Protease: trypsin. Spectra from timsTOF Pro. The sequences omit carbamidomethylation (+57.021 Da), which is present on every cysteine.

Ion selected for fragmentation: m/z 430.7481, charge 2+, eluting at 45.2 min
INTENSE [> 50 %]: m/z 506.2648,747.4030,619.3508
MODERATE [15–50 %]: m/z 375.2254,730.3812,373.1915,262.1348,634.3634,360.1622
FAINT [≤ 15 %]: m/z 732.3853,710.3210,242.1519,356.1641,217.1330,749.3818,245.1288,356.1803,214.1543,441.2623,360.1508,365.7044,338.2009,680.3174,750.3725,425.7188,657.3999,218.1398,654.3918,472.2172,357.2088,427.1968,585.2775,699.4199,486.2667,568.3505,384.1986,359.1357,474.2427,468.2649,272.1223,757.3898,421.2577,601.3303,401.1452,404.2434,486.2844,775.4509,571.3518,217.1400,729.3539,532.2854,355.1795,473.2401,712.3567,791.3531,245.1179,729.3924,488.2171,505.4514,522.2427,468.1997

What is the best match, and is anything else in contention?
IQIMIDK
Match confidence: 99%

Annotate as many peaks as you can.
262.1348 y2
375.2254 y3
506.2648 y4
619.3508 y5
747.4030 y6
242.1519 b2
486.2667 b4
245.1179 y2-NH3
357.2088 y3-H2O
601.3303 y5-H2O
729.3924 y6-H2O
730.3812 y6-NH3
338.2009 b3-NH3
468.2649 b4-H2O
214.1543 a2
360.1622 int MID
373.1915 int QIM
473.2401 int IMID